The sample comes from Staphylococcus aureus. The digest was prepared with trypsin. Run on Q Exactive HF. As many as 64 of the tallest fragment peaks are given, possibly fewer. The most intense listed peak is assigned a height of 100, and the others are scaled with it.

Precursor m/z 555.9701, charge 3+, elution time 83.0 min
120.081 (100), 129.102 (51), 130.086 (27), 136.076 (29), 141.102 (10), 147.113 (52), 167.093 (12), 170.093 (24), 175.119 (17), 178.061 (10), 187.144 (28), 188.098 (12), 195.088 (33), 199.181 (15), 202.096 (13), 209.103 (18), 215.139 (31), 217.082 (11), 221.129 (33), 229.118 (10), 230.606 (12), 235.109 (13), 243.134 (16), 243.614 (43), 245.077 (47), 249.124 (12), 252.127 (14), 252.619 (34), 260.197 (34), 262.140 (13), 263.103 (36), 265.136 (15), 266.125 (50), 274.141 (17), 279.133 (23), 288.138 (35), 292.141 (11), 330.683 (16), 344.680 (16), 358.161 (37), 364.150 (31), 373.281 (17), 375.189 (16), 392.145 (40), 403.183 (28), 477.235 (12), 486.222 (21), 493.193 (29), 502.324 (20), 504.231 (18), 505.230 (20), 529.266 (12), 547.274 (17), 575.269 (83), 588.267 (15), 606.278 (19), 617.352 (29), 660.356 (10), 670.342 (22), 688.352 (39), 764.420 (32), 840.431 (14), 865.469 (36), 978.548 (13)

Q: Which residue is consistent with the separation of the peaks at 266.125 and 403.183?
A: The gap amounts to 137.058; the matching residue is histidine (H) at residue mass 137.059.

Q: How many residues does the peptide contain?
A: 15 residues in total.

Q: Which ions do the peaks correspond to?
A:
* 147.113 = y1
* 260.197 = y2
* 373.281 = y3
* 187.144 = y3++
* 502.324 = y4
* 617.352 = y5
* 764.420 = y6
* 865.469 = y7
* 978.548 = y8
* 195.088 = b2
* 266.125 = b3
* 403.183 = b4
* 202.096 = b4++
* 504.231 = b5
* 252.619 = b5++
* 575.269 = b6
* 288.138 = b6++
* 688.352 = b7
* 344.680 = b7++
* 129.102 = y1-H2O
* 130.086 = y1-NH3
* 486.222 = b5-H2O
* 243.614 = b5-H2O++
* 279.133 = b6-H2O++
* 670.342 = b7-H2O
* 167.093 = a2
* 375.189 = a4
* 547.274 = a6
* 660.356 = a7
* 209.103 = internal HA
* 215.139 = internal LT
* 217.082 = internal DE-CO
* 221.129 = internal TF-CO
* 235.109 = internal FD-CO
* 243.134 = internal EL
* 245.077 = internal DE
* 249.124 = internal TF
* 263.103 = internal FD
* 358.161 = internal DEL
* 364.150 = internal TFD
* 392.145 = internal FDE
* 477.235 = internal LTFD
* 493.193 = internal TFDE
* 505.230 = internal FDEL
* 120.081 = Imm-F

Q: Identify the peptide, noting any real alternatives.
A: GHAHTAILTFDELLK 99%